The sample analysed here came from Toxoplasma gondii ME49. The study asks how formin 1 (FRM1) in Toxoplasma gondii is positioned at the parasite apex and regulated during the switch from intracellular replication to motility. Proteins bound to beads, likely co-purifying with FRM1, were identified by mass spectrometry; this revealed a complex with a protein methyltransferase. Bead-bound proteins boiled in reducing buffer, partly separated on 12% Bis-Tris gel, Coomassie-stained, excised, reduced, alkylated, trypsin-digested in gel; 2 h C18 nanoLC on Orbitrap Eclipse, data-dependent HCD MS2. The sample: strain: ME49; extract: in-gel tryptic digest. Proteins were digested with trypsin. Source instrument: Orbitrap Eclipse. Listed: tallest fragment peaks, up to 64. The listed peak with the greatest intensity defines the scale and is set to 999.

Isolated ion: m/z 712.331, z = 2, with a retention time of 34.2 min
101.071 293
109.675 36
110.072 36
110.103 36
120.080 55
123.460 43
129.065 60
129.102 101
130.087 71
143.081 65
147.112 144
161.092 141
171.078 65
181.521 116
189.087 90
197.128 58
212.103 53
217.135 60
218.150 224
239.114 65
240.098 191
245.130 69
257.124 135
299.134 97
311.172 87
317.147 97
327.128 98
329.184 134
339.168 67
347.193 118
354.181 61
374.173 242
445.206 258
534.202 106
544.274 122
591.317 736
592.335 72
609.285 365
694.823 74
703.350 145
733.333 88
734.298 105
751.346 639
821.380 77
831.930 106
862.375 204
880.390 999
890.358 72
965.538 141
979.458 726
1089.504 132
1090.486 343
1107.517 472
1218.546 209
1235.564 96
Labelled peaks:
imm. Q: 101.071
imm. F: 120.080
y1-H2O+: 129.102
y1-NH3+: 130.087
y1+: 147.112
a2+: 161.092
b2-H2O+: 171.078
b2+: 189.087
int(PF-CO): 217.135
y2+: 218.150
int(PF): 245.130
int(QQ): 257.124
b3-H2O+: 299.134
b3+: 317.147
y3-H2O+: 329.184
y3+: 347.193
int(PFE): 374.173
b4+: 445.206
int(EC[Carbamidomethyl]PF): 534.202
b5+: 544.274
y5+: 591.317
y10-H2O++: 609.285
y6-H2O+: 733.333
y6+: 751.346
y7-H2O+: 862.375
y7+: 880.390
y8+: 979.458
y9-H2O+: 1089.504
y9-NH3+: 1090.486
y9+: 1107.517
y10-NH3+: 1218.546
y10+: 1235.564
Putative peptide: TSQQVEC[Carbamidomethyl]PFEAK
Probability: 99%
Next best: none close
Formula: C60H94N16O22S
Intensity explained: 80%
Cleavages seen: 9 of 11
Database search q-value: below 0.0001
Protein: Ribosome biogenesis regulatory protein (TGME49_320450, A0A125YFE6)
Protein positions: 182-193
Taxon: Toxoplasma gondii
Observed mass: 1422.647 Da
Order taken from the database: T1-S2, P8-F9